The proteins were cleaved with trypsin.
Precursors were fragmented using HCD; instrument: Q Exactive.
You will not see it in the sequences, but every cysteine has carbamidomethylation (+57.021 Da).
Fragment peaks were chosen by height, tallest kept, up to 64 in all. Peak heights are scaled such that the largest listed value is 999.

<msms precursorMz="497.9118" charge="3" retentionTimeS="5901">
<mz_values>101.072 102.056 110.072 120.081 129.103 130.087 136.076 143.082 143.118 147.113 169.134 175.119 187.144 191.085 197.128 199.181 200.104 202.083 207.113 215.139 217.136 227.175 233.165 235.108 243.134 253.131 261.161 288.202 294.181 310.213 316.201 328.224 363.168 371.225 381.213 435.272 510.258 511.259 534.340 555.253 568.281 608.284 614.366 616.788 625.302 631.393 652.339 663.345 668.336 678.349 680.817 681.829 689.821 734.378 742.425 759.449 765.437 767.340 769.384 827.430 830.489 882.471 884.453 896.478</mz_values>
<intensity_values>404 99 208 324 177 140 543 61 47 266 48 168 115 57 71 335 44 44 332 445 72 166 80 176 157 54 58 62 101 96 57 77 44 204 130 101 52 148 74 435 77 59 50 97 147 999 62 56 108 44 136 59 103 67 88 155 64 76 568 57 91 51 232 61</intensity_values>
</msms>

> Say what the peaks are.
147.113 → y1+ +K
294.181 → y2+ +F
381.213 → y3+ +S
510.258 → y4+ +E
827.430 → y7+ +GFL
884.453 → y8+ +G
511.259 → y9++ +H
568.281 → y11++ +GG
625.302 → y12++ +N
689.821 → y13++ +E
243.134 → b2+ +LE
608.284 → b6+
129.103 → y1-H2O+
130.087 → y1-NH3+
616.788 → y12-NH3++
680.817 → y13-H2O++
215.139 → a2+
102.056 → imm(E)
110.072 → imm(H)
120.081 → imm(F)

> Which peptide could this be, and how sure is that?
LENGGHGGFLESFK, 0.99